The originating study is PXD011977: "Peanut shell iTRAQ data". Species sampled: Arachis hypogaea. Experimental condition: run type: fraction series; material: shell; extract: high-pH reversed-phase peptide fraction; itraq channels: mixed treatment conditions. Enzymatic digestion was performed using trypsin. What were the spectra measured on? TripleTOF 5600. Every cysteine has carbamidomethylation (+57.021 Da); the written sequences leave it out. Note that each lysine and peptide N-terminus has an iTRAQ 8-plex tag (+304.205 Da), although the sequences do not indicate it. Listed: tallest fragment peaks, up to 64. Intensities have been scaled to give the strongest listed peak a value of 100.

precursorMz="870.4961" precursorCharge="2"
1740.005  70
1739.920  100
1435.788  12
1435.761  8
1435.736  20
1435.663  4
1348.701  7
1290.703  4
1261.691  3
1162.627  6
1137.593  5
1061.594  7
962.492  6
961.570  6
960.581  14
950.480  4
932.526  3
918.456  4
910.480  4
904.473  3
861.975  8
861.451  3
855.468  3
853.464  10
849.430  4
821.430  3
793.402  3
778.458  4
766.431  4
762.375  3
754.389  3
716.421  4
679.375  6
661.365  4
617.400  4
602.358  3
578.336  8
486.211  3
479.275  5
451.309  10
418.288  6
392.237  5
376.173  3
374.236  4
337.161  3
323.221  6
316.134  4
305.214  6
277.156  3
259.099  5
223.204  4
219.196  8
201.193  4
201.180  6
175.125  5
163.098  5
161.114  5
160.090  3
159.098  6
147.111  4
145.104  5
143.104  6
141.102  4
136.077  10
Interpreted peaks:
392.237 b1
479.275 b2
578.336 b3
778.458 b5
849.430 y7
861.975 p-17(2+)
962.492 y8
1061.594 y9
1162.627 y10
1261.691 y11
1348.701 y12
Leading candidate: SSVTVLQNLTSMR
Posterior probability: 90%
PTMs: only the fixed ones; Chemical formula: C66[13C]7H130N21[15N]O24S; Calculated mass: 1738.9554 Da; Precursor error: +12.8 ppm; Bond coverage: 6 of 12; Order not shown by the fragments: Q7-R13